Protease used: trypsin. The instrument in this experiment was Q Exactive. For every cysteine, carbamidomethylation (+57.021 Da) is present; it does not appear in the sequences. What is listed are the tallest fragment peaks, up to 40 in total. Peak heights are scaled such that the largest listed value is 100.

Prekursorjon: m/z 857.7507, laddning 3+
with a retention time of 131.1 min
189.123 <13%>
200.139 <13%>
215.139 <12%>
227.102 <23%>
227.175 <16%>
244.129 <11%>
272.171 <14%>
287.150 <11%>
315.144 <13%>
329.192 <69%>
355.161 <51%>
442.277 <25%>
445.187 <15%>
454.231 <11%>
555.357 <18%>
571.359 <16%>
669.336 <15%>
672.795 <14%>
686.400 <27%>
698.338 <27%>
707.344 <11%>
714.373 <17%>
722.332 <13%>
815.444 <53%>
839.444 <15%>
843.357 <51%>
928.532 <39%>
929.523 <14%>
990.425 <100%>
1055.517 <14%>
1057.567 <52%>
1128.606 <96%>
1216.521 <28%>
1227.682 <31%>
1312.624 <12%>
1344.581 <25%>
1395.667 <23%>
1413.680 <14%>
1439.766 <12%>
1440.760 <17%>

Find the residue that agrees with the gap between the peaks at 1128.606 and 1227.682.
A gap of 99.076 fits valine (V), residue mass 99.068.

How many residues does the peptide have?
It contains 23 residues.

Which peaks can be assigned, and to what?
272.17 y2 | 329.19 y3 | 442.28 y4 | 555.36 y5 | 686.40 y6 | 815.44 y7 | 928.53 y8 | 1057.57 y9 | 1128.61 y10 | 1227.68 y11 | 843.36 b8 | 990.43 b9 | 1216.52 b11 | 1344.58 b12 | 672.80 b12^2 | 722.33 b13^2 | 227.10 PE internal | 227.18 LL internal | 355.16 PEQ internal | 454.23 PEQV internal

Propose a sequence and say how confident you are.
DRLGNGDDFPEQVAELEMLLGPR
ID confidence: fairly high, 90%
Other contenders: none
Further peaks fit a co-eluting peptide: AKWGPEAVESWATLLG, 2+, precursor 857.95. Ions: 189.12 y2 | 200.14 b2 | 669.34 b6 | 839.44 b8 | 1055.52 b10 | 1312.62 b12 | 1413.68 b13